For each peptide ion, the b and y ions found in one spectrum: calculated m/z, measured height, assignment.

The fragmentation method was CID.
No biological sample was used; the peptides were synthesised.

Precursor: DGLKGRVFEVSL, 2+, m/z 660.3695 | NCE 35
* 219.134	0.060 "y2"
* 286.140	0.030 "b3"
* 318.202	0.020 "y3"
* 414.235	0.020 "b4"
* 437.251	0.070 "b8^2+"
* 447.245	0.020 "y4"
* 471.256	0.030 "b5"
* 501.772	0.280 "b9^2+"
* 517.803	0.150 "y9^2+"
* 551.306	0.810 "b10^2+"
* 574.345	0.050 "y10^2+"
* 594.313	0.620 "y5"
* 602.856	1.000 "y11^2+"
* 627.357	0.040 "b6"
* 726.426	0.070 "b7"
* 849.483	0.020 "y7"
* 873.494	0.100 "b8"
* 906.504	0.250 "y8"
* 1002.537	0.100 "b9"
* 1034.599	0.060 "y9"
* 1101.605	0.160 "b10"

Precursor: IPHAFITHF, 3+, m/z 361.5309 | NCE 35
* 166.086	0.030 "y1"
* 283.658	0.010 "b5^2+"
* 348.203	0.010 "b3"
* 404.193	0.020 "y3"
* 436.724	0.010 "y7^2+"
* 459.253	0.030 "b8^2+"
* 485.251	1.000 "y8^2+"
* 517.277	0.040 "y4"
* 566.309	0.010 "b5"
* 735.382	0.020 "y6"

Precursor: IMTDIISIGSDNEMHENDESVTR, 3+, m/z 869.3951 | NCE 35
* 346.180	0.010 "b3"
* 461.206	0.050 "b4"
* 462.267	0.030 "y4"
* 543.744	0.020 "y9^2+"
* 574.291	0.100 "b5"
* 591.310	0.050 "y5"
* 609.264	0.020 "y10^2+"
* 687.375	0.080 "b6"
* 706.337	0.010 "y6"
* 730.807	0.090 "y12^2+"
* 774.407	0.050 "b7"
* 788.321	0.090 "y13^2+"
* 820.380	0.030 "y7"
* 829.382	0.030 "b15^2+"
* 831.837	0.340 "y14^2+"
* 860.347	0.850 "y15^2+"
* 887.491	0.050 "b8"
* 916.889	0.320 "y16^2+"
* 944.512	0.030 "b9"
* 949.422	0.030 "y8"
* 960.405	1.000 "y17^2+"
* 1008.438	0.050 "b18^2+"
* 1016.947	0.950 "y18^2+"
* 1031.544	0.010 "b10"
* 1073.490	0.150 "y19^2+"
* 1086.481	0.030 "y9"
* 1131.003	0.080 "y20^2+"
* 1181.527	0.850 "y21^2+"
* 1217.521	0.020 "y10"
* 1247.047	0.060 "y22^2+"

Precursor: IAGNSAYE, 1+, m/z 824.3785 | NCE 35
* 311.124	0.227 "y2"
* 356.193	0.273 "b4"
* 382.161	0.136 "y3"
* 443.225	0.227 "b5"
* 469.193	0.682 "y4"
* 514.262	1.000 "b6"
* 583.236	0.091 "y5"
* 640.257	0.773 "y6"
* 677.325	0.955 "b7"
* 711.294	0.182 "y7"

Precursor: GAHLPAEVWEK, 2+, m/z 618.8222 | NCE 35
* 266.125	0.220 "b3"
* 379.209	0.230 "b4"
* 462.235	0.030 "y3"
* 547.299	0.060 "b6"
* 554.793	0.240 "y9^2+"
* 561.303	0.040 "y4"
* 590.311	0.010 "y10^2+"
* 676.341	0.030 "b7"
* 761.383	0.010 "y6"
* 775.410	0.030 "b8"
* 858.436	1.000 "y7"
* 961.489	0.020 "b9"
* 971.520	0.160 "y8"
* 1090.532	0.040 "b10"

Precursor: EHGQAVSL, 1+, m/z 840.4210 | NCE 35
* 267.109	0.010 "b2"
* 452.189	0.060 "b4"
* 517.298	0.020 "y5"
* 523.226	0.160 "b5"
* 574.320	0.090 "y6"
* 622.294	1.000 "b6"
* 709.326	0.310 "b7"
* 711.378	0.030 "y7"

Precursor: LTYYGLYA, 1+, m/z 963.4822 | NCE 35
* 378.202	0.023 "b3"
* 541.266	0.034 "b4"
* 586.287	0.138 "y5"
* 598.287	0.092 "b5"
* 711.371	0.667 "b6"
* 749.350	0.172 "y6"
* 874.435	1.000 "b7"

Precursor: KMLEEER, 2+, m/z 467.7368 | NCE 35
* 175.119	0.115 "y1"
* 260.143	0.058 "b2"
* 304.162	0.365 "y2"
* 338.169	0.058 "y5^2+"
* 373.227	0.058 "b3"
* 380.681	0.077 "b6^2+"
* 403.689	0.077 "y6^2+"
* 433.204	0.173 "y3"
* 502.269	0.058 "b4"
* 562.247	0.192 "y4"
* 631.312	0.212 "b5"
* 675.331	0.769 "y5"
* 760.355	0.077 "b6"
* 806.371	1.000 "y6"

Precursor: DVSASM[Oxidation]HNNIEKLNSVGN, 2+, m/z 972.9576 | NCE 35
* 376.183	0.027 "y4"
* 490.226	0.068 "y5"
* 543.238	0.014 "b10^2+"
* 603.310	0.068 "y6"
* 607.239	0.014 "b6"
* 669.842	0.027 "y12^2+"
* 671.806	0.068 "b12^2+"
* 728.348	0.110 "b13^2+"
* 731.405	0.164 "y7"
* 743.359	0.027 "y13^2+"
* 744.298	0.082 "b7"
* 785.370	0.329 "b14^2+"
* 786.875	0.096 "y14^2+"
* 822.394	0.096 "y15^2+"
* 828.886	0.178 "b15^2+"
* 858.341	0.178 "b8"
* 860.447	0.247 "y8"
* 865.910	0.219 "y16^2+"
* 878.420	0.479 "b16^2+"
* 906.931	0.932 "b17^2+"
* 915.444	1.000 "y17^2+"
* 1085.468	0.384 "b10"
* 1087.574	0.096 "y10"
* 1201.617	0.082 "y11"
* 1214.511	0.534 "b11"
* 1338.676	0.096 "y12"
* 1342.606	0.164 "b12"
* 1455.690	0.110 "b13"
* 1485.711	0.014 "y13"
* 1569.733	0.068 "b14"
* 1572.744	0.027 "y14"